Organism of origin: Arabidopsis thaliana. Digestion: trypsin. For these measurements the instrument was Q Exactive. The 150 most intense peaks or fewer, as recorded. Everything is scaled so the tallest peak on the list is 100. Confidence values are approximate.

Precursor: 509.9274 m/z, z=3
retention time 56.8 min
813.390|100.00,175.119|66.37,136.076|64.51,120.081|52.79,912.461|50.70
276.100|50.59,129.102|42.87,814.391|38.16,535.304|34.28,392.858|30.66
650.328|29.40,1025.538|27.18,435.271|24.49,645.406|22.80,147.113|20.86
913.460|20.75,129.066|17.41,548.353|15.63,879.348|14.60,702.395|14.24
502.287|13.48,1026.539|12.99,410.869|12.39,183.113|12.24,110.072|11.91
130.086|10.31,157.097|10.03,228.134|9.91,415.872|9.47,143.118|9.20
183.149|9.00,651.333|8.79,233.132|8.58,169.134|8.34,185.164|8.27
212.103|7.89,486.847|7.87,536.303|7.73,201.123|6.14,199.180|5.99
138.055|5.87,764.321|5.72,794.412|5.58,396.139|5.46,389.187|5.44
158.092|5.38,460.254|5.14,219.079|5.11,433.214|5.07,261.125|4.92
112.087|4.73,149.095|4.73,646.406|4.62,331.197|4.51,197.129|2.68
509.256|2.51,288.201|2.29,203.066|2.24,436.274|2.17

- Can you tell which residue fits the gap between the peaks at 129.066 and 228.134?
  Observed 99.068, residue mass 99.068, matched to valine (V).

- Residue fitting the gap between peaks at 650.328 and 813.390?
  A difference of 163.062 is observed; it matches tyrosine (Y), residue mass 163.063.

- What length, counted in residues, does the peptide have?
  Length: 14 residues.

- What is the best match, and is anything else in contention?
  GAVGAM[Oxidation]LVYDMTKR
Estimated confidence: 99%

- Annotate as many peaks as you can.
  {"813.39": "y6", "175.12": "y1", "136.08": "imm. Y", "912.46": "y7", "276.10": "internal GAM[Oxidation]", "129.10": "internal VG-28", "814.39": "y6 isotope", "535.30": "y4", "650.33": "y5", "1025.54": "y8", "913.46": "y7 isotope", "129.07": "b2", "1026.54": "y8 isotope", "157.10": "internal VG", "228.13": "b3", "651.33": "y5 isotope", "233.13": "internal M[Oxidation]L-28", "536.30": "y4 isotope", "389.19": "internal GAM[Oxidation]L", "158.09": "y1-17", "219.08": "internal AM[Oxidation]", "261.13": "internal M[Oxidation]L", "112.09": "imm. R-17"}
Probable co-eluting peptide: RFESEDDPLFLR, 3+, precursor 508.59. Ions: y2 288.20, y3 435.27, y4 548.35, y5 645.41, b6 764.32, b7 879.35